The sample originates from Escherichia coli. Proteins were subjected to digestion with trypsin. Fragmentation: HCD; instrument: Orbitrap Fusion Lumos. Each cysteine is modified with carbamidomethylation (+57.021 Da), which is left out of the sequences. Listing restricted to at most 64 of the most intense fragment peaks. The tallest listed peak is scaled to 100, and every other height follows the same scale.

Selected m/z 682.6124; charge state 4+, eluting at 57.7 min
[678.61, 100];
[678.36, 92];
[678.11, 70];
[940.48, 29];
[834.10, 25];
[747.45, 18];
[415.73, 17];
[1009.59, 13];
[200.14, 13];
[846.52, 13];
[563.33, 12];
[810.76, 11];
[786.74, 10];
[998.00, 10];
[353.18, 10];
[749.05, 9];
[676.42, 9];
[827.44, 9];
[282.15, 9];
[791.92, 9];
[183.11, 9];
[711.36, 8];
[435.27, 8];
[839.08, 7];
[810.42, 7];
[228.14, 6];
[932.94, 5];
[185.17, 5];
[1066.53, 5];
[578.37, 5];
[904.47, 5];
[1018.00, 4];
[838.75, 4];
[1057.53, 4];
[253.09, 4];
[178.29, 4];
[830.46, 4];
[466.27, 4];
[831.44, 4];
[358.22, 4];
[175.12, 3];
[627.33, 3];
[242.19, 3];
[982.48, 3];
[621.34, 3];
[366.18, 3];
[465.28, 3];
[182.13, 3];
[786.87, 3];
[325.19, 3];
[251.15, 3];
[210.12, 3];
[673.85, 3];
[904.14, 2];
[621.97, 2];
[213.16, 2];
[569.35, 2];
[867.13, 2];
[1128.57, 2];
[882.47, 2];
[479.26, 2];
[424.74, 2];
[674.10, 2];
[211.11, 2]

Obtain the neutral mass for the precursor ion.
It comes to 2726.420 Da, via (m/z − 1.00728) × 4.

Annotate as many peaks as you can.
- 175.12: y1 +R
- 435.27: y3 +FL
- 563.33: y4 +Q
- 676.42: y5 +L
- 747.45: y6 +A
- 846.52: y7 +V
- 1009.59: y8 +Y
- 569.35: y9²⁺ +K
- 791.92: y13²⁺
- 827.44: y14²⁺ +A
- 940.48: y16²⁺ +PE
- 627.33: y16³⁺
- 998.00: y17²⁺ +D
- 1066.53: y18²⁺ +H
- 711.36: y18³⁺
- 749.05: y19³⁺ +L
- 786.74: y20³⁺ +I
- 810.42: y21³⁺ +A
- 834.10: y22³⁺ +A
- 867.13: y23³⁺ +V
- 228.14: b2 +QV
- 424.74: b8²⁺
- 210.12: b2-H2O
- 211.11: b2-NH3
- 282.15: b3-NH3
- 353.18: b4-NH3
- 465.28: b5-H2O
- 466.27: b5-NH3
- 578.37: b6-H2O
- 358.22: b7-H2O²⁺
- 830.46: b8-H2O
- 831.44: b8-NH3
- 415.73: b8-H2O²⁺
- 1057.53: b10-NH3
- 1128.57: b11-NH3
- 786.87: b15-H2O²⁺
- 932.94: b17-NH3²⁺
- 982.48: b18-NH3²⁺
- 1018.00: b19-NH3²⁺
- 200.14: a2
- 678.11: parent-H2O⁴⁺
- 678.36: parent-NH3⁴⁺
- 251.15: int(LH)
- 253.09: int(HD)
- 366.18: int(LHD)
- 479.26: int(ILHD)
- 678.61: parent-NH3⁴⁺ M+1
- 810.76: y21³⁺ M+1

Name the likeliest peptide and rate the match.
{"QVAAILHDPEASENDKYVALQFLR": "firm"}

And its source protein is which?
Fumarate hydratase class I, anaerobic (fumB, P14407), residues 69 to 92.

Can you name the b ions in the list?
b2 and b8.

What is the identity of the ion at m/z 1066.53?
The ion observed at m/z 1066.53 is y18²⁺. It represents the last 18 residues (HDPEASENDKYVALQFLR), charge 2+.